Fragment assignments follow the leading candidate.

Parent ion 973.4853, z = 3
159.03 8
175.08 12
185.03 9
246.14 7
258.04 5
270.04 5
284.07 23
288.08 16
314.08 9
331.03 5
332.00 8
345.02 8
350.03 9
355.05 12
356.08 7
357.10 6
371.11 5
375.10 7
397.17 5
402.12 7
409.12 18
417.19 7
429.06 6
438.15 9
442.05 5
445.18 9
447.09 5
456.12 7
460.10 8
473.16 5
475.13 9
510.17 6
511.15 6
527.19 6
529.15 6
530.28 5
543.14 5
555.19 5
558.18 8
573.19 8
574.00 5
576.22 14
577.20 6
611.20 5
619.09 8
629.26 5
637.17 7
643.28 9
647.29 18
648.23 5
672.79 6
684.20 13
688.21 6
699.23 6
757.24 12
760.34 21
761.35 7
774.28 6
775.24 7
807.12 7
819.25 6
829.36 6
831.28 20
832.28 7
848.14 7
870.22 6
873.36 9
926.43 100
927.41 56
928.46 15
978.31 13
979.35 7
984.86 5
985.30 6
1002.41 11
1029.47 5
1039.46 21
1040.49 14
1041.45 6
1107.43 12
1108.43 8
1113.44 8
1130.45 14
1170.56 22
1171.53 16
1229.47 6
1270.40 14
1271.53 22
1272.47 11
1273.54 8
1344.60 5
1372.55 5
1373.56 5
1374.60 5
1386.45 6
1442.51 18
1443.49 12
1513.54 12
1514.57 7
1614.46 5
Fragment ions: 185.03 = b2+, 246.14 = y2+, 314.08 = b3+, 417.19 = a4+, 445.18 = b4+, 475.13 = y4+, 558.18 = b5+, 576.22 = y5+, 577.20 = y5+ M+1, 647.29 = y6+, 648.23 = y6+ M+1, 672.79 = b12++, 760.34 = y7+, 761.35 = y7+ M+1, 829.36 = b15-H2O++, 873.36 = y8+, 1002.41 = y9+, 1029.47 = b9+, 1113.44 = b10-NH3+ or y10-NH3+, 1130.45 = y10+ or b10+, 1344.60 = b12+
Peptide candidates:
1. LAEMLVDKETVDSDELQELLATNDVK (prob. 0.99)
Modifications: none; Protein: ATP-dependent zinc metalloprotease FtsH (ftsH, Q10Y67); Protein's organism: Trichodesmium erythraeum; Residues the ladder does not order: L1-A2, V6-E9, T10-D12, S13-Q17, N23-D24, V25-K26

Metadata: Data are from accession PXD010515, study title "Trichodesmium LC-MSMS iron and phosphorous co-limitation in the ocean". Source organism: Trichodesmium erythraeum IMS101. Sample conditions: strain: IMS101. Cleaved with trypsin. The instrument was Orbitrap Fusion. MS2 resolution: low (0.5 m/z tolerance).